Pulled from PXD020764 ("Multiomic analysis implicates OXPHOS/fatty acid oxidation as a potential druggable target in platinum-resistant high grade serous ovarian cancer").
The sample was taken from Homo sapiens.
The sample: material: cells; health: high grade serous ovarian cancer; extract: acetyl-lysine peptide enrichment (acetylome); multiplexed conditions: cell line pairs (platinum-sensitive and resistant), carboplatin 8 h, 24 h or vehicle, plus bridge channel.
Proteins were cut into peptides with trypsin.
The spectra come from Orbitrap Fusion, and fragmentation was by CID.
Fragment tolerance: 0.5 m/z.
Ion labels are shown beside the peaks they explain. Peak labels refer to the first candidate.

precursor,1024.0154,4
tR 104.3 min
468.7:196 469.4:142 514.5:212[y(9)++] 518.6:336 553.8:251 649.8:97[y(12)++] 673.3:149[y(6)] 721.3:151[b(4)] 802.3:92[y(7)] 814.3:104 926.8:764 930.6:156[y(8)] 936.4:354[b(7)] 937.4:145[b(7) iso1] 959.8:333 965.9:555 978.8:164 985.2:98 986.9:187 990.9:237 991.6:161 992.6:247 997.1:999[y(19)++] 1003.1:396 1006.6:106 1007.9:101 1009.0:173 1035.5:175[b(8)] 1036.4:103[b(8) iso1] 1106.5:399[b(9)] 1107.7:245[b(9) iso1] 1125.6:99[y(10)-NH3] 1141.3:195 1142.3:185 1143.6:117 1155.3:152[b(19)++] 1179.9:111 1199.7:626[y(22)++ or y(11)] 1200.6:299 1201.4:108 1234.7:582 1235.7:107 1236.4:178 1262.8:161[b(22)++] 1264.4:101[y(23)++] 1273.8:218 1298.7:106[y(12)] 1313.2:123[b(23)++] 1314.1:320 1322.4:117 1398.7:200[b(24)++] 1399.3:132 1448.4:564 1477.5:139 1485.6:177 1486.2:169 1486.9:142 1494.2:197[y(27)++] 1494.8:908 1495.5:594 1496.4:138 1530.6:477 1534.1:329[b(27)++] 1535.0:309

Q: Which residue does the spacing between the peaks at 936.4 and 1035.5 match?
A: Observed difference: 99.1. Matching residue: valine (V). Residue mass: 99.1.

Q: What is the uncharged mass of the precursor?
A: The calculation (m/z − 1.00728) × 4 returns 4092.032 Da.

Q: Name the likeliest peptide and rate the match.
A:
#1 (tmt)-SLYQSAGVAPESFEYIEAHGTGTK(ac)VGDPQELNGITR: 99%

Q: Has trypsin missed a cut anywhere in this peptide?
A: None were missed.

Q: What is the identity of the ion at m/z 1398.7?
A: m/z 1398.7: b(24)++, the first 24 residues (SLYQSAGVAPESFEYIEAHGTGTK), charge 2+.

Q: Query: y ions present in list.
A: y6, y7, y8, y9, y12, y19, y23 and y27.

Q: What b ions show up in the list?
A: b4, b7, b8, b9, b19, b22, b23, b24 and b27.